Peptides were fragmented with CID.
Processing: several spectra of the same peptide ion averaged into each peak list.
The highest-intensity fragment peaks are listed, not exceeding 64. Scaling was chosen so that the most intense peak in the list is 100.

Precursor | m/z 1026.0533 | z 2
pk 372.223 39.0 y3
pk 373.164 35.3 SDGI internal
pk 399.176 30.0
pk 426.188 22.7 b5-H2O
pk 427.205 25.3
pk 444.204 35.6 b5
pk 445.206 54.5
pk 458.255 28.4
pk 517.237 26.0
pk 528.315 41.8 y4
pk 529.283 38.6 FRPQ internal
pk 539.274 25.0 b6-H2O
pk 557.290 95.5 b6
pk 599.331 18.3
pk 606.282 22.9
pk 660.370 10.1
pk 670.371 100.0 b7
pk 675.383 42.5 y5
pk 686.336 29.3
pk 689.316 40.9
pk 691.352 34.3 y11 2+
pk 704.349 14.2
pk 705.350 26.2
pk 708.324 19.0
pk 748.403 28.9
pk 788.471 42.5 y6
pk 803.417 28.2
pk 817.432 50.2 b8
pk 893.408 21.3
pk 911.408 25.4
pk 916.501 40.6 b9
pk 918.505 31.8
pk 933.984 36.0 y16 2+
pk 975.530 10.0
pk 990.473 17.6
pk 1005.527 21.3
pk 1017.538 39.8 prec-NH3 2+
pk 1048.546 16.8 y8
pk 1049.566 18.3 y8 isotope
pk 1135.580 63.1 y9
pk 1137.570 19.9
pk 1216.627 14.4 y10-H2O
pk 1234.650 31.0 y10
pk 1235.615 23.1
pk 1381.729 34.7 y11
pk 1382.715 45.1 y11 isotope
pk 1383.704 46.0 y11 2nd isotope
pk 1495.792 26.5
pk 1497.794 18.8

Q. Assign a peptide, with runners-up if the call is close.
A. IASDGIIFVSMEIFRPQK
Confidence: 99%
Alternatives: none close

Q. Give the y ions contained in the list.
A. y3, y4, y5, y6, y8, y9, y10, y11 and y16.

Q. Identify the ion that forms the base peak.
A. The peak at m/z 670.371 comes from b7, that is, the first 7 residues (IASDGII), charge 1+.